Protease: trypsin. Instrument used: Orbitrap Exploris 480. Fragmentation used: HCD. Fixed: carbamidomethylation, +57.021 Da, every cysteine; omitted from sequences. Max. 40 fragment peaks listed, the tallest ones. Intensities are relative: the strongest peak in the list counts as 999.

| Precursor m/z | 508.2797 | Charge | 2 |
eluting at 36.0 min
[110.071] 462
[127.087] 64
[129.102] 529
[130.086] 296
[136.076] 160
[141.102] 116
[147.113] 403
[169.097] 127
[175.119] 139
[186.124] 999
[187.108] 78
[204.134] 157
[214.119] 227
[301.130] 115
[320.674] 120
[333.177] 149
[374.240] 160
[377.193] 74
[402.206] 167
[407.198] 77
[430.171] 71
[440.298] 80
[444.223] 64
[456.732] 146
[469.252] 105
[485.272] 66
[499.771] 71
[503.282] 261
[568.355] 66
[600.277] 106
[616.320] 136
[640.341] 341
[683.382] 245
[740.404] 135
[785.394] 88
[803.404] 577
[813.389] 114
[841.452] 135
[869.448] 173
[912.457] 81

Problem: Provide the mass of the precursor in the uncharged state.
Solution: Neutral mass: 1014.545 Da; formula: (m/z − 1.00728) × 2.

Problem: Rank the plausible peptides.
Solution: RLGIQDGEK, 0.99

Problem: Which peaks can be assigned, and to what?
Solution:
129.102,y1-H2O
130.086,y1-NH3
147.113,y1
333.177,y3
440.298,b4
499.771,parent-NH3++
568.355,b5
683.382,b6
740.404,b7
841.452,a8
869.448,b8
Looks chimeric with: NVYHEGLGK [z=2] - y2 204.134, b2 214.119, y4 374.240, y5 503.282, y6 640.341, y7 803.404, b7 813.389